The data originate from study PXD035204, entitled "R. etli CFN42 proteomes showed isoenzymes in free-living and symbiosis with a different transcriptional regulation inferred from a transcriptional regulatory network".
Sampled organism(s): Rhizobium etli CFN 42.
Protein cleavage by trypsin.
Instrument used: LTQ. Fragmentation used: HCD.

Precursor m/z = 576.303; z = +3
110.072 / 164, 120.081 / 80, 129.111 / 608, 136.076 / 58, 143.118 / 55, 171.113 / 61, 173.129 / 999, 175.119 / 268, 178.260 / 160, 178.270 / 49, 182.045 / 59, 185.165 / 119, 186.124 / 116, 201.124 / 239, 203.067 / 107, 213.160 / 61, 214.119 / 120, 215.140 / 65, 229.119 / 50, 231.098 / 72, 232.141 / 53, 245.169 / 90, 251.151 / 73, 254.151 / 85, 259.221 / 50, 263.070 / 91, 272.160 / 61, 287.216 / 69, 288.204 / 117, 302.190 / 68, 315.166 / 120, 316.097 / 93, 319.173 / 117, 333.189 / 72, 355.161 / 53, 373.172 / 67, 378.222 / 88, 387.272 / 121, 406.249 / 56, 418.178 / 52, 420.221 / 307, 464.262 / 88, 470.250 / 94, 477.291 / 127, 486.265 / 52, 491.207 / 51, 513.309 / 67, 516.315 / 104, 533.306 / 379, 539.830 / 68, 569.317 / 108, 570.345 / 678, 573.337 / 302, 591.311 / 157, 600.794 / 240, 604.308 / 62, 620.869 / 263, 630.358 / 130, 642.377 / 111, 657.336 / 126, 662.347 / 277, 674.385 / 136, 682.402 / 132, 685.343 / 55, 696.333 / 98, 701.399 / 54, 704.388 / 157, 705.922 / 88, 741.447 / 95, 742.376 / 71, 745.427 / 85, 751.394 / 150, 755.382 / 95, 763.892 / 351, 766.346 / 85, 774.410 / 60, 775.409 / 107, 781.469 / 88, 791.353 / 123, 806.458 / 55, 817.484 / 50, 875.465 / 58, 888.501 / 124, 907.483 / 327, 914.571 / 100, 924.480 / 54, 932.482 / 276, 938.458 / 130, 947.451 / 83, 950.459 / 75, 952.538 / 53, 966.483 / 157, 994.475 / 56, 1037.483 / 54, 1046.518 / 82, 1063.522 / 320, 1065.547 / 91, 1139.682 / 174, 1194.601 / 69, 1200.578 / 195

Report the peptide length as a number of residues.
Number of residues: 16.

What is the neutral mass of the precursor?
Applying (m/z − 1.00728) × 3 yields 1725.887 Da.

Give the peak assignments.
175.119 y1 | 232.141 y2 | 319.173 y3 | 420.221 y4 | 533.306 y5 | 662.347 y6 | 875.465 y8 | 932.482 y9 | 1063.522 y10 | 1200.578 y11 | 600.794 y11^2+ | 657.336 y12^2+ | 763.892 y14^2+ | 201.124 b2 | 315.166 b3 | 966.483 b9 | 1065.547 b10 | 1194.601 b11 | 755.382 y14-NH3^2+ | 173.129 a2 | 464.262 internal NVIH | 110.072 H immonium

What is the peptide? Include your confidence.
- SINVIHMGNVELTSGR (high)

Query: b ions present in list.
b2, b3, b9, b10 and b11.

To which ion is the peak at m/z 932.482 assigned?
That's y9 at m/z 932.482, in other words the last 9 residues (GNVELTSGR), charge 1+.

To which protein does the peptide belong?
Hypothetical conserved protein (RHE_CH03886, Q2K3F4), residues 52 to 67.